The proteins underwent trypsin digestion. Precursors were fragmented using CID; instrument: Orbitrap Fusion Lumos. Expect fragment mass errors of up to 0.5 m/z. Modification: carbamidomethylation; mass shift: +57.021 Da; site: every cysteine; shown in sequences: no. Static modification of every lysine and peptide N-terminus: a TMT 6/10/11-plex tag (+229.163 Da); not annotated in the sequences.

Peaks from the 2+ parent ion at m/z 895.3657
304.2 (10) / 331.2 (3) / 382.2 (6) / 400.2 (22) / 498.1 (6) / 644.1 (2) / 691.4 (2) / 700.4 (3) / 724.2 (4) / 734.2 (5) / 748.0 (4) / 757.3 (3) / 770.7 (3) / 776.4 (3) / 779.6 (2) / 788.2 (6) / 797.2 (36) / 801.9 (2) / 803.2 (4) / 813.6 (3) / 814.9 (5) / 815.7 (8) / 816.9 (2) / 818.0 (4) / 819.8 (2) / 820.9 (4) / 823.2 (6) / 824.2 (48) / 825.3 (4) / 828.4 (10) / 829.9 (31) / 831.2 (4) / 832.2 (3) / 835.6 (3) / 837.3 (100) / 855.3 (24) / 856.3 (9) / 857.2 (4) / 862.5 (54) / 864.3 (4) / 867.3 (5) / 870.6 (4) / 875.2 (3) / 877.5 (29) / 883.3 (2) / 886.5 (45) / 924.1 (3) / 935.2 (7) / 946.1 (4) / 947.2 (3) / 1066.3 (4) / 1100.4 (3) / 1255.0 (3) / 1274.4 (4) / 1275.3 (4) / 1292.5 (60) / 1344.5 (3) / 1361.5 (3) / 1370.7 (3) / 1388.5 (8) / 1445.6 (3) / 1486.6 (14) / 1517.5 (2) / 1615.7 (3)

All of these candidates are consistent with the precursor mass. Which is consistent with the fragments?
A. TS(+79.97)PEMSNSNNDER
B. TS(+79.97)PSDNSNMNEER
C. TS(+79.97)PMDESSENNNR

Option A. Matched b and y ions: 11 for A, 7 for B and 4 for C.

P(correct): 99%
Assignments: b5-H2O+ 837.3 | y11+ 1292.5 | p-H2O++ 886.5 | b5+ 855.3 | b2-H3PO4+ 400.2 | b11+ 1486.6 | y2+ 304.2 | b5+ M+1 856.3 | b11-H3PO4+ 1388.5 | y8+ 935.2 | b2+ 498.1 | y6+ 734.2 | y11-H2O+ 1274.4 | y11-H2O+ M+1 1275.3 | y7-NH3+ 831.2 | y9+ 1066.3 | b4+ 724.2 | b12+ 1615.7 | b5-H3PO4+ 757.3 | b1+ 331.2 | y12-H3PO4+ 1361.5 | b12-H3PO4+ 1517.5